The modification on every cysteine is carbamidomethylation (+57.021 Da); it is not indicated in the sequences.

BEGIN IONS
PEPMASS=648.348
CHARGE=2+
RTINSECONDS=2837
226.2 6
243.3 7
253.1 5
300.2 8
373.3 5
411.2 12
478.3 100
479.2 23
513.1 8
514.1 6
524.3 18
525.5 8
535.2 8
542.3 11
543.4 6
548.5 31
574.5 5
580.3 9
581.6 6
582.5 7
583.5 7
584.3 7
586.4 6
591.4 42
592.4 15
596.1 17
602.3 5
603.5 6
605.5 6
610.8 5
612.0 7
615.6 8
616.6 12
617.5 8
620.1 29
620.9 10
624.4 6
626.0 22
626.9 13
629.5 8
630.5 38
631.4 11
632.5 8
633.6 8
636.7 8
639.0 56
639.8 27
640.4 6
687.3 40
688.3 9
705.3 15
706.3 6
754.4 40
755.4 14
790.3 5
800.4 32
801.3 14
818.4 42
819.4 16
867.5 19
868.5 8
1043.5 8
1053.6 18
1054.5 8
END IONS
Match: EIGELYLPKFS (near certain, 99%)
Chemical formula: C62H94N12O18; Monoisotopic mass: 1294.6809 Da; Explained intensity: 63%; Residues whose order the peaks leave open: E1-I2, P8-K9
Assigned peaks: {"y2": 253.1, "y4": 478.3, "y5": 591.4, "y6": 754.4, "y7": 867.5, "y9": 1053.6, "b2": 243.3, "b3": 300.2, "b5": 542.3, "b6": 705.3, "b7": 818.4, "b9": 1043.5, "b10^2+": 596.1, "b2-NH3": 226.2, "b4-H2O": 411.2, "b5-H2O": 524.3, "b6-H2O": 687.3, "b7-H2O": 800.4, "parent-H2O^2+": 639.0, "y4 M+1": 479.2, "b5-H2O M+1": 525.5, "y5 M+1": 592.4, "b6-H2O M+1": 688.3, "b6 M+1": 706.3, "y6 M+1": 755.4, "b7-H2O M+1": 801.3, "b7 M+1": 819.4, "y7 M+1": 868.5, "y9 M+1": 1054.5}

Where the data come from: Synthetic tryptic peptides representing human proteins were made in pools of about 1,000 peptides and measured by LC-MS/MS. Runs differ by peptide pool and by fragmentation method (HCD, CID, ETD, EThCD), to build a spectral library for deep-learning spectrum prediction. Recorded for this sample: run type: standard; material: synthetic tryptic peptide pool. The instrument in this experiment was Orbitrap Fusion ETD; ions were fragmented by CID. MS2 resolution: low (0.5 m/z tolerance). Origin: chemical peptide synthesis.